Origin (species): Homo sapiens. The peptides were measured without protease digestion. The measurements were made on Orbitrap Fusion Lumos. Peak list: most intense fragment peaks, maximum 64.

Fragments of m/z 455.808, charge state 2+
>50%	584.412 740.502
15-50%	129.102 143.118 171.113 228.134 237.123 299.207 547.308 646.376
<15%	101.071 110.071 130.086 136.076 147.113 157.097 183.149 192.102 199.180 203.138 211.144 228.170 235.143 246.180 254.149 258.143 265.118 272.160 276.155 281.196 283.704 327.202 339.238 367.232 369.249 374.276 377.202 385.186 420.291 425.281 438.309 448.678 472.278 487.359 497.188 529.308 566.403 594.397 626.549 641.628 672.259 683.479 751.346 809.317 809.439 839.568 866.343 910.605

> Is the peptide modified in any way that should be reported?
Modifications to report: none.

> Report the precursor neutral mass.
First m/z − 1.00728, then × 2: 909.601 Da.

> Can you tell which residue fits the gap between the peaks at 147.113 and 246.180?
The distance between the peaks is 99.067, which fits the residue mass of valine (V), 99.068.

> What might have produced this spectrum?
1. AVGVPIKVK, very strong

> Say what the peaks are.
- y1-H2O, 129.102
- y1-NH3, 130.086
- a2, 143.118
- y1, 147.113
- internal-VG, 157.097
- b2, 171.113
- internal-PI-CO, 183.149
- internal-PI, 211.144
- b3, 228.134
- y2-H2O, 228.170
- y2, 246.180
- internal-GVP, 254.149
- a4, 299.207
- b4, 327.202
- internal-PIK, 339.238
- internal-GVPI, 367.232
- y3, 374.276
- y8++, 420.291
- internal-VPIK, 438.309
- y4, 487.359
- y5, 584.412
- y6, 683.479
- y7, 740.502
- y8, 839.568
- p, 910.605

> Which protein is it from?
Intermembrane lipid transfer protein VPS13C (VPS13C, Q709C8), residues 2429 to 2437.